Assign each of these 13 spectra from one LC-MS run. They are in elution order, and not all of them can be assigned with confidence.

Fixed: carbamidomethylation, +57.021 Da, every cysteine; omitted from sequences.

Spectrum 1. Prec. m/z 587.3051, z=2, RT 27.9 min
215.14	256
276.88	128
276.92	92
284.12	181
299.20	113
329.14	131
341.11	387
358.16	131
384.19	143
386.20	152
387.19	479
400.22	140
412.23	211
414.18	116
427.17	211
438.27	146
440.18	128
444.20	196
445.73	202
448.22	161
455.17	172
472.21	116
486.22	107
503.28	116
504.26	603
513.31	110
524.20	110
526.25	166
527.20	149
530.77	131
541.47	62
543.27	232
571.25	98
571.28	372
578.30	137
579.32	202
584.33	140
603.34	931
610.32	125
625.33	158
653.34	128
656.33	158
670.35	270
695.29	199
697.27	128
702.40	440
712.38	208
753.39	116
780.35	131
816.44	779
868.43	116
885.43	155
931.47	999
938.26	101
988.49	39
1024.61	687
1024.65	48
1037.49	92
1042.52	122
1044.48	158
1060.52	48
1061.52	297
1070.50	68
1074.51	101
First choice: LEDNVVVQ(deam)EK
P(correct): 90%
Cleavages seen: 6 of 9
Fragment annotation:
215.14	256 (a2)
276.88	128 (unassigned)
276.92	92 (unassigned)
284.12	181 (unassigned)
299.20	113 (unassigned)
329.14	131 (unassigned)
341.11	387 (unassigned)
358.16	131 (b3)
384.19	143 (unassigned)
386.20	152 (unassigned)
387.19	479 (y3-18)
400.22	140 (y7-17^2)
412.23	211 (unassigned)
414.18	116 (unassigned)
427.17	211 (unassigned)
438.27	146 (unassigned)
440.18	128 (unassigned)
444.20	196 (unassigned)
445.73	202 (unassigned)
448.22	161 (unassigned)
455.17	172 (b4-17)
472.21	116 (b4)
486.22	107 (unassigned)
503.28	116 (unassigned)
504.26	603 (y4)
513.31	110 (unassigned)
524.20	110 (unassigned)
526.25	166 (unassigned)
527.20	149 (unassigned)
530.77	131 (y9^2)
541.47	62 (unassigned)
543.27	232 (unassigned)
571.25	98 (unassigned)
571.28	372 (b5)
578.30	137 (precursor-18^2)
579.32	202 (unassigned)
584.33	140 (unassigned)
603.34	931 (y5)
610.32	125 (unassigned)
625.33	158 (unassigned)
653.34	128 (unassigned)
656.33	158 (unassigned)
670.35	270 (b6)
695.29	199 (unassigned)
697.27	128 (unassigned)
702.40	440 (y6)
712.38	208 (unassigned)
753.39	116 (unassigned)
780.35	131 (unassigned)
816.44	779 (y7)
868.43	116 (unassigned)
885.43	155 (unassigned)
931.47	999 (y8)
938.26	101 (unassigned)
988.49	39 (unassigned)
1024.61	687 (unassigned)
1024.65	48 (unassigned)
1037.49	92 (unassigned)
1042.52	122 (y9-18)
1044.48	158 (unassigned)
1060.52	48 (y9)
1061.52	297 (unassigned)
1070.50	68 (unassigned)
1074.51	101 (unassigned)

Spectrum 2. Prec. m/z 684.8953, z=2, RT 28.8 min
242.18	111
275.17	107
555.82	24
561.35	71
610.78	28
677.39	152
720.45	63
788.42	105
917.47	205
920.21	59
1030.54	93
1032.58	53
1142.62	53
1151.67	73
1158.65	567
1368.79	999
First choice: PIKIENNTIAGAK
P(correct): 90%
Cleavages seen: 5 of 12
Protein's organism: Flavobacterium johnsoniae
Fragment annotation:
242.18	111 (int(IK))
275.17	107 (y3)
555.82	24 (unassigned)
561.35	71 (unassigned)
610.78	28 (unassigned)
677.39	152 (b6-18)
720.45	63 (unassigned)
788.42	105 (y8)
917.47	205 (y9)
920.21	59 (unassigned)
1030.54	93 (y10)
1032.58	53 (unassigned)
1142.62	53 (unassigned)
1151.67	73 (unassigned)
1158.65	567 (y11)
1368.79	999 (unassigned)

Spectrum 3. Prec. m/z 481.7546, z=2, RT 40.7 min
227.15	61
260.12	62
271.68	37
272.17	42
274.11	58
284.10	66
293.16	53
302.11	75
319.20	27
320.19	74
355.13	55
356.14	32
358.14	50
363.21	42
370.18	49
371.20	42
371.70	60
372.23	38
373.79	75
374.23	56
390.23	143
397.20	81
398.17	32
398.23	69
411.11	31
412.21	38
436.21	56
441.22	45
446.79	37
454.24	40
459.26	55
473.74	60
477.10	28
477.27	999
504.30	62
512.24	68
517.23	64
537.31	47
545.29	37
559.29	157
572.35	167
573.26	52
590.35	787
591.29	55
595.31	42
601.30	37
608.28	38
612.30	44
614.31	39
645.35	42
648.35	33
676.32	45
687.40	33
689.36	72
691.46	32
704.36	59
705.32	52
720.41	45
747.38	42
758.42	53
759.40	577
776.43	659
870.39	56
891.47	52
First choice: ADWLSATAK
P(correct): 90%
Cleavages seen: 6 of 8
Protein's organism: Flavobacterium johnsoniae
Fragment annotation:
227.15	61 (unassigned)
260.12	62 (unassigned)
271.68	37 (unassigned)
272.17	42 (unassigned)
274.11	58 (unassigned)
284.10	66 (unassigned)
293.16	53 (unassigned)
302.11	75 (int(DW))
319.20	27 (y3)
320.19	74 (unassigned)
355.13	55 (unassigned)
356.14	32 (unassigned)
358.14	50 (unassigned)
363.21	42 (unassigned)
370.18	49 (unassigned)
371.20	42 (unassigned)
371.70	60 (unassigned)
372.23	38 (y4-18)
373.79	75 (unassigned)
374.23	56 (unassigned)
390.23	143 (y4)
397.20	81 (unassigned)
398.17	32 (unassigned)
398.23	69 (unassigned)
411.11	31 (unassigned)
412.21	38 (unassigned)
436.21	56 (unassigned)
441.22	45 (unassigned)
446.79	37 (unassigned)
454.24	40 (unassigned)
459.26	55 (y5-18)
473.74	60 (unassigned)
477.10	28 (unassigned)
477.27	999 (y5)
504.30	62 (unassigned)
512.24	68 (unassigned)
517.23	64 (unassigned)
537.31	47 (unassigned)
545.29	37 (unassigned)
559.29	157 (unassigned)
572.35	167 (y6-18)
573.26	52 (b5)
590.35	787 (y6)
591.29	55 (unassigned)
595.31	42 (unassigned)
601.30	37 (unassigned)
608.28	38 (unassigned)
612.30	44 (unassigned)
614.31	39 (unassigned)
645.35	42 (unassigned)
648.35	33 (unassigned)
676.32	45 (unassigned)
687.40	33 (unassigned)
689.36	72 (unassigned)
691.46	32 (unassigned)
704.36	59 (unassigned)
705.32	52 (unassigned)
720.41	45 (unassigned)
747.38	42 (unassigned)
758.42	53 (y7-18)
759.40	577 (y7-17)
776.43	659 (y7)
870.39	56 (unassigned)
891.47	52 (y8)

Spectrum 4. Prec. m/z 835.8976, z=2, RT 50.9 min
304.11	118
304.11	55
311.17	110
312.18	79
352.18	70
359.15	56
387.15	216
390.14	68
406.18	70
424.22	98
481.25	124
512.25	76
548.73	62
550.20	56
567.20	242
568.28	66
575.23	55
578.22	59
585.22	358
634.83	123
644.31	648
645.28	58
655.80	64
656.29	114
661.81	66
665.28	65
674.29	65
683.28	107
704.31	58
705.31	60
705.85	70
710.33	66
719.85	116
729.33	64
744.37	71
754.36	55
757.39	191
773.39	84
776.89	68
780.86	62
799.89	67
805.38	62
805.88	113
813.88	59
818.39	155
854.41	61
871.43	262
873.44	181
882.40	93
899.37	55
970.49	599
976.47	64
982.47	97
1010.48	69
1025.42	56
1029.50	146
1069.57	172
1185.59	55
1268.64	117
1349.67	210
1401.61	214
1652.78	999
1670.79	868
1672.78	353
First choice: SESTT(-h2o)NVVNIYGNYK
P(correct): 45%
Other contenders: SEST(-h2o)TNVVNIYGNYK (35%)
Too few site-determining ions to place the modification firmly.
Fragment annotation, taking the likeliest candidate:
304.11	118 (unassigned)
304.11	55 (b3)
311.17	110 (unassigned)
312.18	79 (unassigned)
352.18	70 (unassigned)
359.15	56 (unassigned)
387.15	216 (b4-18)
390.14	68 (unassigned)
406.18	70 (unassigned)
424.22	98 (y3)
481.25	124 (y4)
512.25	76 (unassigned)
548.73	62 (unassigned)
550.20	56 (unassigned)
567.20	242 (unassigned)
568.28	66 (unassigned)
575.23	55 (unassigned)
578.22	59 (unassigned)
585.22	358 (b6-17)
634.83	123 (unassigned)
644.31	648 (y5)
645.28	58 (unassigned)
655.80	64 (unassigned)
656.29	114 (unassigned)
661.81	66 (unassigned)
665.28	65 (unassigned)
674.29	65 (unassigned)
683.28	107 (unassigned)
704.31	58 (unassigned)
705.31	60 (unassigned)
705.85	70 (unassigned)
710.33	66 (unassigned)
719.85	116 (unassigned)
729.33	64 (unassigned)
744.37	71 (unassigned)
754.36	55 (unassigned)
757.39	191 (y6)
773.39	84 (unassigned)
776.89	68 (unassigned)
780.86	62 (unassigned)
799.89	67 (unassigned)
805.38	62 (unassigned)
805.88	113 (unassigned)
813.88	59 (unassigned)
818.39	155 (unassigned)
854.41	61 (y7-17)
871.43	262 (y7)
873.44	181 (unassigned)
882.40	93 (unassigned)
899.37	55 (unassigned)
970.49	599 (y8)
976.47	64 (unassigned)
982.47	97 (unassigned)
1010.48	69 (b10-17)
1025.42	56 (unassigned)
1029.50	146 (unassigned)
1069.57	172 (y9)
1185.59	55 (unassigned)
1268.64	117 (unassigned)
1349.67	210 (y12-18)
1401.61	214 (unassigned)
1652.78	999 (unassigned)
1670.79	868 (precursor)
1672.78	353 (unassigned)

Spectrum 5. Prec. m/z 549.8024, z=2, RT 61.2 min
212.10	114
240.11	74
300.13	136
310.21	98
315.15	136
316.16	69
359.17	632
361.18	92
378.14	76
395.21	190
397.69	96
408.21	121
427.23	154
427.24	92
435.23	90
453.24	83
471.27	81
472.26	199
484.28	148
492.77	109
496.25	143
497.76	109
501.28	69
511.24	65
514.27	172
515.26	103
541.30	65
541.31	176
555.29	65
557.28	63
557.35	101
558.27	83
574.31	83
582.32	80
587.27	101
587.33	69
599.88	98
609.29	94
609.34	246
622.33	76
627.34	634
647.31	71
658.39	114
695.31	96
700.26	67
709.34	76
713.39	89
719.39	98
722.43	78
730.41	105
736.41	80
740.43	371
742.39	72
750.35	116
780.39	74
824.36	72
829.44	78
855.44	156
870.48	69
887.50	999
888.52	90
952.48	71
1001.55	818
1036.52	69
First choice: PNFLLTEHK
P(correct): 99%
Cleavages seen: 6 of 8
Protein's organism: Flavobacterium johnsoniae
Fragment annotation:
212.10	114 (b2)
240.11	74 (unassigned)
300.13	136 (unassigned)
310.21	98 (unassigned)
315.15	136 (unassigned)
316.16	69 (unassigned)
359.17	632 (b3)
361.18	92 (unassigned)
378.14	76 (unassigned)
395.21	190 (y3-18)
397.69	96 (unassigned)
408.21	121 (unassigned)
427.23	154 (unassigned)
427.24	92 (unassigned)
435.23	90 (unassigned)
453.24	83 (unassigned)
471.27	81 (unassigned)
472.26	199 (b4)
484.28	148 (unassigned)
492.77	109 (y8-17^2)
496.25	143 (y4-18)
497.76	109 (unassigned)
501.28	69 (y8^2)
511.24	65 (unassigned)
514.27	172 (y4)
515.26	103 (unassigned)
541.30	65 (precursor-17^2)
541.31	176 (unassigned)
555.29	65 (unassigned)
557.28	63 (unassigned)
557.35	101 (unassigned)
558.27	83 (unassigned)
574.31	83 (unassigned)
582.32	80 (unassigned)
587.27	101 (unassigned)
587.33	69 (unassigned)
599.88	98 (unassigned)
609.29	94 (unassigned)
609.34	246 (y5-18)
622.33	76 (unassigned)
627.34	634 (y5)
647.31	71 (unassigned)
658.39	114 (unassigned)
695.31	96 (unassigned)
700.26	67 (unassigned)
709.34	76 (unassigned)
713.39	89 (unassigned)
719.39	98 (unassigned)
722.43	78 (y6-18)
730.41	105 (unassigned)
736.41	80 (unassigned)
740.43	371 (y6)
742.39	72 (unassigned)
750.35	116 (unassigned)
780.39	74 (unassigned)
824.36	72 (unassigned)
829.44	78 (unassigned)
855.44	156 (unassigned)
870.48	69 (y7-17)
887.50	999 (y7)
888.52	90 (unassigned)
952.48	71 (b8)
1001.55	818 (y8)
1036.52	69 (unassigned)

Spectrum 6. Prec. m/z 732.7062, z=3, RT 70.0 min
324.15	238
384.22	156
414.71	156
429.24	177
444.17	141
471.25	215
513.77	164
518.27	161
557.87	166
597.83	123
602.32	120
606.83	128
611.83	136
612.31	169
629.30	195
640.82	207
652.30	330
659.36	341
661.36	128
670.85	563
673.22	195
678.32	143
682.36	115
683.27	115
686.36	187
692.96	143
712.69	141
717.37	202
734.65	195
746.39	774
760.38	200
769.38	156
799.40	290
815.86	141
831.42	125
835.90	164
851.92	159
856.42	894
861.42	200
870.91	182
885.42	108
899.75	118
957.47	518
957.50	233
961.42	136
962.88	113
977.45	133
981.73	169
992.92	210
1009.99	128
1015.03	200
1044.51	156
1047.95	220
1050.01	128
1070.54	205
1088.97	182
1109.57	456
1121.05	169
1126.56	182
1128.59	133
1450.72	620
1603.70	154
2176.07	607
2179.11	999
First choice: SKVNMVSPPEGLTGEGFFATK
P(correct): 90%
Cleavages seen: 7 of 20
Protein's organism: Flavobacterium johnsoniae
Fragment annotation:
324.15	238 (unassigned)
384.22	156 (unassigned)
414.71	156 (unassigned)
429.24	177 (b4)
444.17	141 (unassigned)
471.25	215 (unassigned)
513.77	164 (unassigned)
518.27	161 (unassigned)
557.87	166 (unassigned)
597.83	123 (unassigned)
602.32	120 (unassigned)
606.83	128 (unassigned)
611.83	136 (unassigned)
612.31	169 (unassigned)
629.30	195 (unassigned)
640.82	207 (unassigned)
652.30	330 (unassigned)
659.36	341 (b6)
661.36	128 (unassigned)
670.85	563 (b13^2)
673.22	195 (unassigned)
678.32	143 (unassigned)
682.36	115 (unassigned)
683.27	115 (unassigned)
686.36	187 (unassigned)
692.96	143 (unassigned)
712.69	141 (unassigned)
717.37	202 (unassigned)
734.65	195 (unassigned)
746.39	774 (b7)
760.38	200 (y15-18^2)
769.38	156 (y15^2)
799.40	290 (y7)
815.86	141 (unassigned)
831.42	125 (unassigned)
835.90	164 (unassigned)
851.92	159 (unassigned)
856.42	894 (y8)
861.42	200 (unassigned)
870.91	182 (unassigned)
885.42	108 (unassigned)
899.75	118 (unassigned)
957.47	518 (y9)
957.50	233 (unassigned)
961.42	136 (unassigned)
962.88	113 (unassigned)
977.45	133 (unassigned)
981.73	169 (unassigned)
992.92	210 (unassigned)
1009.99	128 (unassigned)
1015.03	200 (unassigned)
1044.51	156 (unassigned)
1047.95	220 (unassigned)
1050.01	128 (unassigned)
1070.54	205 (y10)
1088.97	182 (unassigned)
1109.57	456 (y11-18)
1121.05	169 (unassigned)
1126.56	182 (b11)
1128.59	133 (unassigned)
1450.72	620 (y14)
1603.70	154 (unassigned)
2176.07	607 (unassigned)
2179.11	999 (unassigned)

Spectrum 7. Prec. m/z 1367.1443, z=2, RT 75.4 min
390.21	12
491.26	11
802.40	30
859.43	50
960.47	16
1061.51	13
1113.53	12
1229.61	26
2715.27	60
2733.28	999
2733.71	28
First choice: VSMSGYVFELYNNPATTGPDVTTGGR
P(correct): 90%
Cleavages seen: 8 of 25
Fragment annotation:
390.21	12 (y4)
491.26	11 (y5)
802.40	30 (y8)
859.43	50 (y9)
960.47	16 (y10)
1061.51	13 (y11)
1113.53	12 (b10)
1229.61	26 (y13)
2715.27	60 (unassigned)
2733.28	999 (precursor)
2733.71	28 (unassigned)

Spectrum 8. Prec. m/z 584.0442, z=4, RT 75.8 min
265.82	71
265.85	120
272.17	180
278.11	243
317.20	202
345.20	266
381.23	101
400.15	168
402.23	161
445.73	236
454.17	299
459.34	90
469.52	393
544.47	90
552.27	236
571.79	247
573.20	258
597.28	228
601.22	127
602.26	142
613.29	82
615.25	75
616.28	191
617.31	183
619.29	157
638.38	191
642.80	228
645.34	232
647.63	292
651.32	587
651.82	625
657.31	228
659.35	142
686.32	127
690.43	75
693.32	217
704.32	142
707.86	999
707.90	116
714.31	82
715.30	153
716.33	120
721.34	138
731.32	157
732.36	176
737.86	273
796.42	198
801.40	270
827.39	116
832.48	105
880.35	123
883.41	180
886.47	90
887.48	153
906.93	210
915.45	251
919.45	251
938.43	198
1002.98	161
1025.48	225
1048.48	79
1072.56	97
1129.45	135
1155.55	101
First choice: GIIGYNNWLDNWTEFKPHK picked at isotope +1
P(correct): 30%
Other contenders: GIIGYN(deam)NWLDNWTEFKPHK (25%); GIIGYNN(deam)WLDNWTEFKPHK (20%)
Fragment annotation, taking the likeliest candidate:
265.82	71 (unassigned)
265.85	120 (unassigned)
272.17	180 (unassigned)
278.11	243 (unassigned)
317.20	202 (unassigned)
345.20	266 (unassigned)
381.23	101 (y3)
400.15	168 (unassigned)
402.23	161 (unassigned)
445.73	236 (unassigned)
454.17	299 (unassigned)
459.34	90 (unassigned)
469.52	393 (unassigned)
544.47	90 (unassigned)
552.27	236 (unassigned)
571.79	247 (unassigned)
573.20	258 (unassigned)
597.28	228 (unassigned)
601.22	127 (unassigned)
602.26	142 (unassigned)
613.29	82 (unassigned)
615.25	75 (unassigned)
616.28	191 (unassigned)
617.31	183 (unassigned)
619.29	157 (unassigned)
638.38	191 (unassigned)
642.80	228 (y10-17^2)
645.34	232 (unassigned)
647.63	292 (unassigned)
651.32	587 (y10^2)
651.82	625 (y10^2 isotope)
657.31	228 (unassigned)
659.35	142 (unassigned)
686.32	127 (unassigned)
690.43	75 (unassigned)
693.32	217 (unassigned)
704.32	142 (unassigned)
707.86	999 (y11^2)
707.90	116 (unassigned)
714.31	82 (unassigned)
715.30	153 (unassigned)
716.33	120 (unassigned)
721.34	138 (unassigned)
731.32	157 (unassigned)
732.36	176 (b7)
737.86	273 (unassigned)
796.42	198 (unassigned)
801.40	270 (unassigned)
827.39	116 (unassigned)
832.48	105 (unassigned)
880.35	123 (unassigned)
883.41	180 (unassigned)
886.47	90 (y7)
887.48	153 (y7 isotope)
906.93	210 (unassigned)
915.45	251 (unassigned)
919.45	251 (unassigned)
938.43	198 (unassigned)
1002.98	161 (unassigned)
1025.48	225 (unassigned)
1048.48	79 (unassigned)
1072.56	97 (y8)
1129.45	135 (unassigned)
1155.55	101 (unassigned)

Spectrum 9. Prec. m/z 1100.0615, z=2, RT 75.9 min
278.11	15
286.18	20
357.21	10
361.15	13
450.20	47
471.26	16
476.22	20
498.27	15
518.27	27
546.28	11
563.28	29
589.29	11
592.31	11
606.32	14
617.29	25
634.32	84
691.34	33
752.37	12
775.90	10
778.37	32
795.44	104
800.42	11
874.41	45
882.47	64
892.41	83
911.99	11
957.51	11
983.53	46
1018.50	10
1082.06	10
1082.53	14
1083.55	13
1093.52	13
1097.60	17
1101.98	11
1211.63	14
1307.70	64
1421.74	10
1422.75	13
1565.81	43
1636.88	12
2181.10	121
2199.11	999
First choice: YNTALAGSNPNLTSPLSFGFK
P(correct): 99%
Cleavages seen: 11 of 20
Fragment annotation:
278.11	15 (b2)
286.18	20 (int(TAL))
357.21	10 (unassigned)
361.15	13 (b3-18)
450.20	47 (b4)
471.26	16 (unassigned)
476.22	20 (unassigned)
498.27	15 (y4)
518.27	27 (unassigned)
546.28	11 (unassigned)
563.28	29 (b5)
589.29	11 (unassigned)
592.31	11 (unassigned)
606.32	14 (a6)
617.29	25 (b6-17)
634.32	84 (b6)
691.34	33 (b7)
752.37	12 (unassigned)
775.90	10 (unassigned)
778.37	32 (b8)
795.44	104 (y7)
800.42	11 (unassigned)
874.41	45 (b9-18)
882.47	64 (y8)
892.41	83 (b9)
911.99	11 (unassigned)
957.51	11 (unassigned)
983.53	46 (y9)
1018.50	10 (unassigned)
1082.06	10 (unassigned)
1082.53	14 (unassigned)
1083.55	13 (unassigned)
1093.52	13 (unassigned)
1097.60	17 (unassigned)
1101.98	11 (unassigned)
1211.63	14 (unassigned)
1307.70	64 (y12)
1421.74	10 (y13)
1422.75	13 (y13 isotope)
1565.81	43 (y15)
1636.88	12 (unassigned)
2181.10	121 (unassigned)
2199.11	999 (precursor)

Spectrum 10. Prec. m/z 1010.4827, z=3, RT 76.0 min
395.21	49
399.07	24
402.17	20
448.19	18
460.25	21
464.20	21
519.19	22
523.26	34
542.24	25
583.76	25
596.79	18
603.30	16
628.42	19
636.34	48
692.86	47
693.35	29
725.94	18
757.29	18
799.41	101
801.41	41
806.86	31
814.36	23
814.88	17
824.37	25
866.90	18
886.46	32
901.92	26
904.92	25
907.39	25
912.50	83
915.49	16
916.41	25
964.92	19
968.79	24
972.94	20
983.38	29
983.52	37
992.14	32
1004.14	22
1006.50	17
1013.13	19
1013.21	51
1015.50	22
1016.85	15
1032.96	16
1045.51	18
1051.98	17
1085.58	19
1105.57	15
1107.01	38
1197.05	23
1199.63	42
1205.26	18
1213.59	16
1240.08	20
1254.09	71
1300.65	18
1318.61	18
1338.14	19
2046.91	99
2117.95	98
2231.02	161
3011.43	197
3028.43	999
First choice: YESNINRPAFSDSYWNTALYLGAGYR picked at isotope +1
P(correct): 85%
Cleavages seen: 9 of 25
Protein's organism: Flavobacterium johnsoniae
Fragment annotation:
395.21	49 (unassigned)
399.07	24 (unassigned)
402.17	20 (unassigned)
448.19	18 (unassigned)
460.25	21 (unassigned)
464.20	21 (unassigned)
519.19	22 (unassigned)
523.26	34 (y5)
542.24	25 (unassigned)
583.76	25 (unassigned)
596.79	18 (b10^2)
603.30	16 (unassigned)
628.42	19 (unassigned)
636.34	48 (y6)
692.86	47 (y12^2)
693.35	29 (unassigned)
725.94	18 (unassigned)
757.29	18 (unassigned)
799.41	101 (y7)
801.41	41 (unassigned)
806.86	31 (unassigned)
814.36	23 (b14-17^2)
814.88	17 (unassigned)
824.37	25 (unassigned)
866.90	18 (y15-17^2)
886.46	32 (unassigned)
901.92	26 (unassigned)
904.92	25 (unassigned)
907.39	25 (b15-17^2)
912.50	83 (y8)
915.49	16 (unassigned)
916.41	25 (unassigned)
964.92	19 (unassigned)
968.79	24 (unassigned)
972.94	20 (b16^2)
983.38	29 (unassigned)
983.52	37 (y9)
992.14	32 (unassigned)
1004.14	22 (precursor-18^3)
1006.50	17 (unassigned)
1013.13	19 (unassigned)
1013.21	51 (unassigned)
1015.50	22 (unassigned)
1016.85	15 (unassigned)
1032.96	16 (unassigned)
1045.51	18 (b9)
1051.98	17 (unassigned)
1085.58	19 (unassigned)
1105.57	15 (unassigned)
1107.01	38 (b19-17^2)
1197.05	23 (b20^2)
1199.63	42 (unassigned)
1205.26	18 (unassigned)
1213.59	16 (unassigned)
1240.08	20 (unassigned)
1254.09	71 (unassigned)
1300.65	18 (unassigned)
1318.61	18 (unassigned)
1338.14	19 (unassigned)
2046.91	99 (unassigned)
2117.95	98 (unassigned)
2231.02	161 (unassigned)
3011.43	197 (unassigned)
3028.43	999 (precursor)

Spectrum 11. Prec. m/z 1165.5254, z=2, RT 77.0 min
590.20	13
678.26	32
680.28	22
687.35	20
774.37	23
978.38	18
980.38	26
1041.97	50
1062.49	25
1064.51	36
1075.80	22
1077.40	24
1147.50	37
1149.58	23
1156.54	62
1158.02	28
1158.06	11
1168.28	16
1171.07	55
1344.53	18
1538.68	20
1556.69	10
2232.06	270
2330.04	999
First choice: SN(deam)QYWNWNSYLVSVSDNPR
P(correct): 65%
Other contenders: SNQ(deam)YWNWNSYLVSVSDNPR (15%)
Too few site-determining ions to place the modification firmly.
Protein's organism: Flavobacterium johnsoniae
Fragment annotation, taking the likeliest candidate:
590.20	13 (unassigned)
678.26	32 (unassigned)
680.28	22 (b5)
687.35	20 (y6)
774.37	23 (y7)
978.38	18 (unassigned)
980.38	26 (b7)
1041.97	50 (unassigned)
1062.49	25 (unassigned)
1064.51	36 (y17^2)
1075.80	22 (unassigned)
1077.40	24 (b8-17)
1147.50	37 (unassigned)
1149.58	23 (y10)
1156.54	62 (precursor-18^2)
1158.02	28 (unassigned)
1158.06	11 (unassigned)
1168.28	16 (unassigned)
1171.07	55 (unassigned)
1344.53	18 (b10)
1538.68	20 (b12-18)
1556.69	10 (b12)
2232.06	270 (unassigned)
2330.04	999 (precursor)

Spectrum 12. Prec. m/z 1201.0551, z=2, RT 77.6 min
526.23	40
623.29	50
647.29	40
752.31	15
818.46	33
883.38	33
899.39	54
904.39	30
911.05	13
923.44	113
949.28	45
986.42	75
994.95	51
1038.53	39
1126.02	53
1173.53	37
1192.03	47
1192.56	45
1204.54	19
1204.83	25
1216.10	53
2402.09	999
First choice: FTYNPEFSSQYLYLGNWDR picked at isotope +1
P(correct): 90%
Cleavages seen: 7 of 18
Protein's organism: Flavobacterium johnsoniae
Fragment annotation:
526.23	40 (b4)
623.29	50 (b5)
647.29	40 (y5)
752.31	15 (unassigned)
818.46	33 (unassigned)
883.38	33 (unassigned)
899.39	54 (b7)
904.39	30 (unassigned)
911.05	13 (unassigned)
923.44	113 (y7)
949.28	45 (unassigned)
986.42	75 (b8)
994.95	51 (y16^2)
1038.53	39 (unassigned)
1126.02	53 (unassigned)
1173.53	37 (unassigned)
1192.03	47 (precursor-17^2)
1192.56	45 (unassigned)
1204.54	19 (unassigned)
1204.83	25 (unassigned)
1216.10	53 (unassigned)
2402.09	999 (unassigned)

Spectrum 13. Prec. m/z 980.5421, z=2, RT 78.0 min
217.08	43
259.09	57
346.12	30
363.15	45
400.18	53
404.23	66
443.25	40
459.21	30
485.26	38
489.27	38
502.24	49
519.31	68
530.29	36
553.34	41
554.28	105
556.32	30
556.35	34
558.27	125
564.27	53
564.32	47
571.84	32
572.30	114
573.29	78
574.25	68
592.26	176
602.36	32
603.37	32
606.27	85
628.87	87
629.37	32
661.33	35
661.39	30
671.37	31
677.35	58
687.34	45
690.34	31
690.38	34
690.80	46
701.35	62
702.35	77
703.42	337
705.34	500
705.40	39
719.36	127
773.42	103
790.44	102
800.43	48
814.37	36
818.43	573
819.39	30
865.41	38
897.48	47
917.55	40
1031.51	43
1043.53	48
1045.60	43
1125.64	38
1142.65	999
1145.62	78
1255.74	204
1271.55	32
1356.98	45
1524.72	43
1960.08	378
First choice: FVSEEILPQTLSVLQTR
P(correct): 90%
Cleavages seen: 7 of 16
Protein's organism: Flavobacterium johnsoniae
Fragment annotation:
217.08	43 (int(SE))
259.09	57 (unassigned)
346.12	30 (unassigned)
363.15	45 (unassigned)
400.18	53 (unassigned)
404.23	66 (y3)
443.25	40 (unassigned)
459.21	30 (unassigned)
485.26	38 (int(EEIL))
489.27	38 (unassigned)
502.24	49 (unassigned)
519.31	68 (unassigned)
530.29	36 (unassigned)
553.34	41 (unassigned)
554.28	105 (unassigned)
556.32	30 (unassigned)
556.35	34 (unassigned)
558.27	125 (unassigned)
564.27	53 (a5)
564.32	47 (unassigned)
571.84	32 (y10^2)
572.30	114 (unassigned)
573.29	78 (unassigned)
574.25	68 (b5-18)
592.26	176 (b5)
602.36	32 (unassigned)
603.37	32 (unassigned)
606.27	85 (unassigned)
628.87	87 (unassigned)
629.37	32 (unassigned)
661.33	35 (unassigned)
661.39	30 (unassigned)
671.37	31 (unassigned)
677.35	58 (a6)
687.34	45 (b6-18)
690.34	31 (unassigned)
690.38	34 (unassigned)
690.80	46 (unassigned)
701.35	62 (unassigned)
702.35	77 (unassigned)
703.42	337 (y6)
705.34	500 (b6)
705.40	39 (unassigned)
719.36	127 (unassigned)
773.42	103 (unassigned)
790.44	102 (a7)
800.43	48 (b7-18)
814.37	36 (unassigned)
818.43	573 (b7)
819.39	30 (unassigned)
865.41	38 (unassigned)
897.48	47 (b8-18)
917.55	40 (y8)
1031.51	43 (unassigned)
1043.53	48 (b9)
1045.60	43 (y9)
1125.64	38 (y10-17)
1142.65	999 (y10)
1145.62	78 (unassigned)
1255.74	204 (y11)
1271.55	32 (unassigned)
1356.98	45 (unassigned)
1524.72	43 (unassigned)
1960.08	378 (precursor)

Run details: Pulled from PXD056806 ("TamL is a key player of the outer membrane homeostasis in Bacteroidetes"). The sample was prepared from Flavobacterium johnsoniae. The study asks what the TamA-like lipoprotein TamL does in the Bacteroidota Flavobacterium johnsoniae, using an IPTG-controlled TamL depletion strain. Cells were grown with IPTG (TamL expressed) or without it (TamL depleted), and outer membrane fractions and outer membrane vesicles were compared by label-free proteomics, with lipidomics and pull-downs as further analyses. The sample: medium: CYE medium. Protease: trypsin. The mass spectrometer was timsTOF Pro.